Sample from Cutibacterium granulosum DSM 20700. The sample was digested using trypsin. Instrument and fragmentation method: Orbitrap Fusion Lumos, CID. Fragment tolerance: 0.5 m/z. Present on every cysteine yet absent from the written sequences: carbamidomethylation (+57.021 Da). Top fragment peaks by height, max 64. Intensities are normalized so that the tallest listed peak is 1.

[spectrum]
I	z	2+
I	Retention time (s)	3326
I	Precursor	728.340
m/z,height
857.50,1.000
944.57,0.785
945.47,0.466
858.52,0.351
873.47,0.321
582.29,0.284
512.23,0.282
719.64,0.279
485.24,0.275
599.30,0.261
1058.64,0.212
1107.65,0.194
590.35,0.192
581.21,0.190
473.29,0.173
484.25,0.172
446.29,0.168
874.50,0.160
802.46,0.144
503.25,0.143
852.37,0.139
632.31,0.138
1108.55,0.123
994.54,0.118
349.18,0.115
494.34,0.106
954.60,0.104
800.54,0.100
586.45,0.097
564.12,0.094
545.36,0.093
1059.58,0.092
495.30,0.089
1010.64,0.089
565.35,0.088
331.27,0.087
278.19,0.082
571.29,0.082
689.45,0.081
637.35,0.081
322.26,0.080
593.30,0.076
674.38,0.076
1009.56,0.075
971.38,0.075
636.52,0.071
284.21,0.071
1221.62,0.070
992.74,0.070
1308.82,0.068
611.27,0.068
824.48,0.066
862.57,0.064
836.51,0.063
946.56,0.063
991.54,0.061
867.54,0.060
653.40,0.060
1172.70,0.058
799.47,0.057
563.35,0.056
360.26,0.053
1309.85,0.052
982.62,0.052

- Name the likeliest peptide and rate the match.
  1) FSNYSPQFYFR | secure

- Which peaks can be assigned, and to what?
  y2 322.26, b3-18 331.27, b3 349.18, a4 484.25, y3 485.24, b4-18 494.34, b4 512.23, a5 571.29, b5-18 581.21, b5-17 582.29, b5 599.30, y9^2 611.27, y4 632.31, precursor-18^2 719.64, b7 824.48, y6 857.50, y6 isotope 858.52, y7 944.57, y7 isotope 945.47, b8 971.38, y8 1107.65, y8 isotope 1108.55, y9 1221.62

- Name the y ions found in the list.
  y2, y3, y4, y6, y7, y8 and y9.

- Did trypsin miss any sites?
  None present.

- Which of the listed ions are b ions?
  b3, b4, b5, b7 and b8.

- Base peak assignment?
  The peak at m/z 857.50 is assigned to y6, which represents the last 6 residues (PQFYFR), charge 1+.